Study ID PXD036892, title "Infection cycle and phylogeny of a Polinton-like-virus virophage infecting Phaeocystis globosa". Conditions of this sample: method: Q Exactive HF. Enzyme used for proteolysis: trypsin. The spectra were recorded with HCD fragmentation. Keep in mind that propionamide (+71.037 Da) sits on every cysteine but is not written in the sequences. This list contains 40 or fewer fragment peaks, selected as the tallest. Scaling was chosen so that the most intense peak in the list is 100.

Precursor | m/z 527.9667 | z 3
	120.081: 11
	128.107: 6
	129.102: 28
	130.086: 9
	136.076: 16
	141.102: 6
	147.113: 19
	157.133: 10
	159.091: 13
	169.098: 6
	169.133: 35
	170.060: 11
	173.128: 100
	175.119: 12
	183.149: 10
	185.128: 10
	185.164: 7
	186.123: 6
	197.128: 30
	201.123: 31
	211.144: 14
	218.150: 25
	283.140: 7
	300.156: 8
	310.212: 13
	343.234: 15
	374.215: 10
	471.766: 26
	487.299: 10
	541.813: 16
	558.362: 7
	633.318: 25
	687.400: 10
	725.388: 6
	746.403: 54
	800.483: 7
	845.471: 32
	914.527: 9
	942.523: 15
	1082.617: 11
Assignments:
mz,ion
129.10,y1-H2O
130.09,y1-NH3
147.11,y1
173.13,a2
201.12,b2
283.14,internal-PAN
300.16,internal-LAD
343.23,y3
541.81,y10 2+
558.36,y5
687.40,y6
800.48,y7
914.53,y8
1082.62,y10
Candidate: TVLADPANLESKPVK (0.99)
PTMs: none
Intensity explained: 40%
Backbone bonds with an ion: 8 of 14
From protein: Acetyl-CoA carboxylase (PANT1444_LOCUS14219, A0A7S0EWT1)
Location: 1052-1066
Residues the ladder does not order: T1-V2, L3-D5, P6-A7, S11-K12, P13-V14